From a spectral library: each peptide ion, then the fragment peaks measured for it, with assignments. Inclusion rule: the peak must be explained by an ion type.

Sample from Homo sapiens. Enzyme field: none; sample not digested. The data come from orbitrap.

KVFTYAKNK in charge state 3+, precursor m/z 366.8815
120.081 -- 18 (imm(F))
129.103 -- 100 (y1-H2O)
130.087 -- 11 (y1-NH3)
136.076 -- 37 (imm(Y))
147.113 -- 12 (y1)
244.130 -- 3 (y2-NH3)
261.157 -- 6 (y2)
371.240 -- 3 (y3-H2O)
459.269 -- 8 (b4-NH3)
460.293 -- 5 (y4)
623.347 -- 4 (y5)
724.399 -- 6 (y6)
Assignment confidence: 0.99

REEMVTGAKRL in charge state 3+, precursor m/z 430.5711
132.102 -- 11 (y1)
200.140 -- 6 (y3-NH3²⁺)
272.683 -- 9 (y5²⁺)
286.152 -- 8 (b2)
387.200 -- 15 (a3)
415.195 -- 90 (b3)
416.299 -- 9 (y3)
487.338 -- 14 (y4)
518.241 -- 33 (a4)
544.358 -- 65 (y5)
546.236 -- 100 (b4)
617.310 -- 34 (a5)
645.306 -- 24 (b5)
645.407 -- 86 (y6)
744.477 -- 9 (y7)
Assignment confidence: 0.99

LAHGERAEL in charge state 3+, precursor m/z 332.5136
132.102 -- 35 (y1)
157.134 -- 22 (a2)
185.129 -- 9 (b2)
343.173 -- 9 (internal GER)
636.360 -- 60 (a6)
656.338 -- 20 (y6-H2O)
664.354 -- 46 (b6)
674.349 -- 100 (y6)
811.409 -- 59 (y7)
847.403 -- 16 (b8-NH3)
882.445 -- 8 (y8)
Assignment confidence: 0.99

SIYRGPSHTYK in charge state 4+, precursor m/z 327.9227
129.103 -- 83 (y1-H2O)
130.087 -- 36 (y1-NH3)
136.076 -- 43 (imm(Y))
147.113 -- 51 (y1)
173.129 -- 100 (a2)
201.124 -- 5 (b2)
310.178 -- 11 (y2)
411.225 -- 17 (y3)
530.272 -- 7 (y4-H2O)
548.284 -- 12 (y4)
635.317 -- 7 (y5)
674.366 -- 5 (b6)
1090.543 -- 42 (y9-H2O)
1108.558 -- 49 (y9)
Assignment confidence: 0.99

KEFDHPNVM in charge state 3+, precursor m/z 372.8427
120.081 -- 22 (imm(F))
150.059 -- 75 (y1)
240.135 -- 13 (b2-H2O)
241.119 -- 9 (b2-NH3)
503.214 -- 10 (b4-NH3)
520.242 -- 15 (b4)
629.306 -- 19 (a5)
639.291 -- 8 (b5-H2O)
640.276 -- 19 (b5-NH3)
657.300 -- 100 (b5)
695.280 -- 8 (y6-NH3)
712.304 -- 13 (y6)
840.403 -- 27 (a7)
851.371 -- 32 (b7-NH3)
868.398 -- 47 (b7)
Assignment confidence: 0.99